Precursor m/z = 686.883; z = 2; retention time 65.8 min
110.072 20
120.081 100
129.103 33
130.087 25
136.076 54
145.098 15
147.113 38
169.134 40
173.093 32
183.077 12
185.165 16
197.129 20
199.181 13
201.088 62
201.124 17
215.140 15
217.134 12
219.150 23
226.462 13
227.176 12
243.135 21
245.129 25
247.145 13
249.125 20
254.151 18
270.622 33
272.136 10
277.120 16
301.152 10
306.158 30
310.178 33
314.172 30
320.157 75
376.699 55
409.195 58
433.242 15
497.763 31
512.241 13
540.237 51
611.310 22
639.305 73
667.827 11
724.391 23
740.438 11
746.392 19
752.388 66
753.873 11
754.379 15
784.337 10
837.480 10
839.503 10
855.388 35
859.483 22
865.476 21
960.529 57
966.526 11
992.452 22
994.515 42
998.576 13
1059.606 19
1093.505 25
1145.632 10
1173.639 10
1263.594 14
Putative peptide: EALVTLEEDLLK (high)
Mods: none
Elemental formula: C61H105N13O22
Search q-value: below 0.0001
Precursor neutral mass: 1371.751 Da
Residues whose order the peaks leave open: E1-A2, E7-L11
Peak assignments:
y1-H2O: 129.103
y1-NH3: 130.087
y1: 147.113
a2: 173.093
b2-H2O: 183.077
b2: 201.088
b3: 314.172
y6: 746.392
y7: 859.483
y8: 960.529
y9: 1059.606
Apparently also in the isolation window: RDHMVLLEFVTAAGITHGMDELYK, charge 4, m/z 687.35; its peaks: b2 272.136, y2 310.178, b3 409.195, b4 540.237, b5 639.305, b6 752.388, b7 865.476, y8 992.452, b8 994.515, y9 1093.505

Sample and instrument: Peptides were generated by digestion with trypsin. Peptides were fragmented with HCD.